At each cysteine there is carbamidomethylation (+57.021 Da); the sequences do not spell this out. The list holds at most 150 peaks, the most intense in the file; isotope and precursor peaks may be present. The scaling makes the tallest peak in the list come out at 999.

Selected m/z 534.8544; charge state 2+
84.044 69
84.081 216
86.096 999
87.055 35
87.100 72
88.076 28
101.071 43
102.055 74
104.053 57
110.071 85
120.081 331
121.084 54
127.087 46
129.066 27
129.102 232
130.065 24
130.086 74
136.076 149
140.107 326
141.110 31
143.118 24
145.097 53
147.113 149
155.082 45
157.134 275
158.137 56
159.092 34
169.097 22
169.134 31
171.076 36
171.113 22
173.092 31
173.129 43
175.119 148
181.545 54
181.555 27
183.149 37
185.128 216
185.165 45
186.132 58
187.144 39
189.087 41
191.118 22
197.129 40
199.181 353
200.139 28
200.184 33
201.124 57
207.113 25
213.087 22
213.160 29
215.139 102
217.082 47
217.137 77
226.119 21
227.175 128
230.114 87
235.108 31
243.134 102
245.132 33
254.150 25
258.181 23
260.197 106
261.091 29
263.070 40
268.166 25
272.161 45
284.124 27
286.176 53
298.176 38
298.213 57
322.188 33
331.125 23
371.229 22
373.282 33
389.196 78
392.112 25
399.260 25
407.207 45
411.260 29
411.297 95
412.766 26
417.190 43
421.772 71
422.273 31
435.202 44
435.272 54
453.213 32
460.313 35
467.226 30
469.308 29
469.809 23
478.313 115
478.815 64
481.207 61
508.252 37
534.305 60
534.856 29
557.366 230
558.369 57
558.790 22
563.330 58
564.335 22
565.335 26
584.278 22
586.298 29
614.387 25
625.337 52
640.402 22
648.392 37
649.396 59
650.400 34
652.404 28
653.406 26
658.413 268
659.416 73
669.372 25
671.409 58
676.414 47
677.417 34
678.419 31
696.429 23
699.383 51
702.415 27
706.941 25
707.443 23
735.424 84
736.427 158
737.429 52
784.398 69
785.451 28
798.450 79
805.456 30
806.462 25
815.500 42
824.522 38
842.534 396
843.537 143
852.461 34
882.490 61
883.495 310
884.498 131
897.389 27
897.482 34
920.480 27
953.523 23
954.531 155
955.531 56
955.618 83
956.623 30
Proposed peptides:
1. ILK(+56.03)TPSILK, 0.90
Modified residues: propionylation on K3 | Molecular formula: C51H93N11O13 | Calculated monoisotopic mass: 1067.6954 Da | Precursor mass error: -1.1 ppm | Share of listed intensity explained: 40% | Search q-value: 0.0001 | Protein match: Derlin-2 (DERL2, Q9GZP9) | Residues: 198-206 | Observed mass: 1067.694 Da | Residues the ladder does not order: none
Assignments: 84.081 immonium K-NH3; 86.096 immonium L/I; 87.100 immonium L/I+i; 129.102 y(1)-H2O; 130.086 y(1)-NH3; 147.113 y(1); 199.181 a(2); 200.184 a(2)+i; 227.175 b(2); 260.197 y(2); 298.176 int(PSI); 373.282 y(3); 399.260 int(LK(+56.03)T); 411.260 int(PSIL); 411.297 b(3); 412.766 y(7)-H2O²⁺; 421.772 y(7)²⁺; 422.273 y(7)²⁺+i; 460.313 y(4); 469.308 y(8)-H2O²⁺; 469.809 y(8)-H2O²⁺+i; 478.313 y(8)²⁺; 478.815 y(8)²⁺+i; 534.856 precursor²⁺; 557.366 y(5); 558.369 y(5)+i; 640.402 y(6)-H2O; 658.413 y(6); 659.416 y(6)+i; 696.429 b(6); 824.522 y(7)-H2O; 842.534 y(7); 843.537 y(7)+i; 955.618 y(8); 956.623 y(8)+i

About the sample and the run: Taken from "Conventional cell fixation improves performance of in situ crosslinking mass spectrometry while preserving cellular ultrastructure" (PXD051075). Species listed for the study: Escherichia coli and Homo sapiens. Conditions of this sample: strain: A549; material: cells; treatment: 4% formaldehyde fixation; dose: 1 mM labeling reagent; time: 30 min labeling; medium: Ham's F-12K with 10% FBS. Peptides were produced with trypsin as the protease. The instrument was Orbitrap Eclipse, and the fragmentation method was HCD.